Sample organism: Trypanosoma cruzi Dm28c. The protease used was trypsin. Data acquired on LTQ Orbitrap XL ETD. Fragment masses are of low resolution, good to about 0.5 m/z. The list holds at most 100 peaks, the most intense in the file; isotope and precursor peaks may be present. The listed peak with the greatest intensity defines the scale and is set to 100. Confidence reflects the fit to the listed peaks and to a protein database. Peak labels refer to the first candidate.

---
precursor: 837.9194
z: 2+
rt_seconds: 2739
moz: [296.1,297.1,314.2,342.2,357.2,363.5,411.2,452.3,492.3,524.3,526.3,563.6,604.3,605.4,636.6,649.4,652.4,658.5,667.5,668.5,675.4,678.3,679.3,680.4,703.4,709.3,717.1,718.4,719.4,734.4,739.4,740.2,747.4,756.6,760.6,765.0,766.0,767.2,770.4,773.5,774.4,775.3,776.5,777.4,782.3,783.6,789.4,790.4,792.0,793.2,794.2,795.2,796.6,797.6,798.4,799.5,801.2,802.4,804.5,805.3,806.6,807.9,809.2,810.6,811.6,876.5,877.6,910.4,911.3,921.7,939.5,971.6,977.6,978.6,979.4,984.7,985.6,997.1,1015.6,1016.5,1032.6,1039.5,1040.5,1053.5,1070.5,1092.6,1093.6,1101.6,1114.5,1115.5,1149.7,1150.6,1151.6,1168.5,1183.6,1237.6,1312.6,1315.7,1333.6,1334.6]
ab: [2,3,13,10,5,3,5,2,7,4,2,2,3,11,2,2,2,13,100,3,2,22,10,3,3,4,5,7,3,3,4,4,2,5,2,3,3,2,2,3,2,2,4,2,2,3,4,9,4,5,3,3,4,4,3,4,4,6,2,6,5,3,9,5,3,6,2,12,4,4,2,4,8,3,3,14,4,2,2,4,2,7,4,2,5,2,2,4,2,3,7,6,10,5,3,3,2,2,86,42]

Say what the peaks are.
314.2 [a5]; 342.2 [b5]; 492.3 [y4]; 526.3 [b7]; 605.4 [y5]; 658.5 [y13-H2O²⁺]; 667.5 [y13²⁺]; 718.4 [y6]; 719.4 [y6 isotope]; 789.4 [y7]; 799.5 [b10]; 809.2 [y17²⁺]; 876.5 [y8]; 877.6 [y8 isotope]; 939.5 [b12-H2O]; 977.6 [y9]; 978.6 [y9 isotope]; 1070.5 [b13]; 1092.6 [y10]; 1149.7 [y11]; 1150.6 [y11 isotope]; 1183.6 [b14]; 1312.6 [b15]; 1315.7 [y13-H2O]; 1333.6 [y13]; 1334.6 [y13 isotope]

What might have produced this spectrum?
1. GAGGVPSGDTSAILESTR, secure, 99%

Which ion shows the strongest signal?
m/z 667.5, ion y13²⁺, the last 13 residues (PSGDTSAILESTR), charge 2+.

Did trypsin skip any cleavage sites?
There are none.

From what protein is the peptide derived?
Uncharacterized protein (TCDM_05355, V5BJ36), residues 300 to 317.